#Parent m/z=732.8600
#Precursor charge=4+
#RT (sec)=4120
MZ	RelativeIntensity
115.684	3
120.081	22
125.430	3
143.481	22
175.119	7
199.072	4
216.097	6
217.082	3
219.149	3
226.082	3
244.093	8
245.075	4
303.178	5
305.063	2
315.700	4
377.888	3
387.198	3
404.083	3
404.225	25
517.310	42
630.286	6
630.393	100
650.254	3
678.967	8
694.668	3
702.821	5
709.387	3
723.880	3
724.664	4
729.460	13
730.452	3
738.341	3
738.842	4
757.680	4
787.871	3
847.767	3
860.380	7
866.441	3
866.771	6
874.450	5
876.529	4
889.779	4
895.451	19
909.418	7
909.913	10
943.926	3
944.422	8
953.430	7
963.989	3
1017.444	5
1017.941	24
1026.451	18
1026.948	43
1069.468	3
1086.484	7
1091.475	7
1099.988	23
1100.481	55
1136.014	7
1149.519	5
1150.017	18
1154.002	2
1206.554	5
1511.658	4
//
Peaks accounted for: 175.12 -> y1 | 303.18 -> y2 | 404.23 -> y3 | 517.31 -> y4 | 630.39 -> y5 | 315.70 -> y5^2 | 729.46 -> y6 | 876.53 -> y7 | 709.39 -> y12^2 | 866.44 -> y23^3 | 895.45 -> y24^3 | 245.08 -> b2 | 650.25 -> b12^2 | 1511.66 -> b14 | 860.38 -> b16^2 | 909.91 -> b17^2 | 953.43 -> b18^2 | 1026.95 -> b19^2 | 1100.48 -> b20^2 | 1150.02 -> b21^2 | 1206.55 -> b22^2 | 387.20 -> y3-NH3 | 944.42 -> b18-H2O^2 | 1017.94 -> b19-H2O^2 | 1091.48 -> b20-H2O^2 | 217.08 -> a2 | 120.08 -> F immonium | 866.77 -> y23^3+i
Rank 1: N(+0.98)ESGEDHSVDVELVHAVSM(+15.99)FVILTQR - 55%
Observed mass: 2927.411 Da

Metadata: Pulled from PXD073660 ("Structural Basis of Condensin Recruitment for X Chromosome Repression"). Sample species: Caenorhabditis elegans. Sample conditions: treatment: BS3 cross-linking; dose: 0.5 mM BS3; extract: in-gel trypsin digest of cross-linked bands. Cleaved with trypsin. Acquired on Orbitrap Ascend.